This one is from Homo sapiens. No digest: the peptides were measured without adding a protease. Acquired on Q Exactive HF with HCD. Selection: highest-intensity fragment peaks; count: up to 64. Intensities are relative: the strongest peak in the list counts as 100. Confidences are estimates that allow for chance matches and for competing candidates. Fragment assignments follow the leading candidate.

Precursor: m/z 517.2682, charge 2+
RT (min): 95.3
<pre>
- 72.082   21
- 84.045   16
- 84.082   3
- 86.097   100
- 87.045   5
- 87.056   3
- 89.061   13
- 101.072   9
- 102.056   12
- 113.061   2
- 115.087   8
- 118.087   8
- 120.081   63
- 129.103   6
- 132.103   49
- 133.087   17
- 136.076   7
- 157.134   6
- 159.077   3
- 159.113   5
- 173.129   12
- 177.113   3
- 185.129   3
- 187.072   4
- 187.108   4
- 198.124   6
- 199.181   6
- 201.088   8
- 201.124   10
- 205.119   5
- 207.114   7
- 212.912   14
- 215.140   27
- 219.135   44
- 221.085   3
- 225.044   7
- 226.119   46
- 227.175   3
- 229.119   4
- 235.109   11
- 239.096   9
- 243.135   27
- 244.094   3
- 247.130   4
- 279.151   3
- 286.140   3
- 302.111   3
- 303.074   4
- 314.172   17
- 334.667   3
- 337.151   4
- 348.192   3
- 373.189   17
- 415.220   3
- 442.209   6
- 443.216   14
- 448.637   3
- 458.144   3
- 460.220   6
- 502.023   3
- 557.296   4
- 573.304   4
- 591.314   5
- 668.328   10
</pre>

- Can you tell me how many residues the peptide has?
  A total of 9 residues.

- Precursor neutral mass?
  1032.522 Da; that is (m/z − 1.00728) times 2.

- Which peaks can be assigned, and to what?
  132.103 y1 | 219.135 y2 | 591.314 y5 | 243.135 b2 | 314.172 b3 | 443.216 b4 | 668.328 b6 | 201.124 y2-H2O | 348.192 y3-H2O | 573.304 y5-H2O | 215.140 a2 | 415.220 a4 | 198.124 PQ-CO internal | 201.088 EA internal | 207.114 FS-CO internal | 226.119 PQ internal | 235.109 FS internal | 373.189 PQF internal | 460.220 PQFS internal | 84.045 imm(E-H2O) | 86.097 imm(L/I) | 101.072 imm(Q) | 102.056 imm(E) | 120.081 imm(F)

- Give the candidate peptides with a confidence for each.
  LEAEPQFSL (0.99)